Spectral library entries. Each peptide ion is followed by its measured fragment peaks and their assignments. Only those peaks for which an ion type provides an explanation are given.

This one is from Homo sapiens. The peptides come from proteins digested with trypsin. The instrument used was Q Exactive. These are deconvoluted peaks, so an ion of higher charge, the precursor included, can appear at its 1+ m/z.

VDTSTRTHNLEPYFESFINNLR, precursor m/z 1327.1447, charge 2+
BEGIN PEAKS
136.077 | 18 [Imm-Y],
175.120 | 10 [y1],
353.158 | 52 [internal-THN],
466.243 | 44 [internal-THNL],
863.481 | 15 [y7],
992.522 | 13 [y8],
1139.588 | 19 [y9],
1302.648 | 9 [y10],
1382.677 | 8 [y11-NH3],
1399.700 | 6 [y11],
1528.758 | 70 [y12],
1641.835 | 23 [y13],
1738.867 | 6 [y14-NH3],
1755.882 | 74 [y14],
1892.928 | 12 [y15],
1975.964 | 24 [y16-H2O],
1993.986 | 100 [y16]
END PEAKS
Reliability: 0.90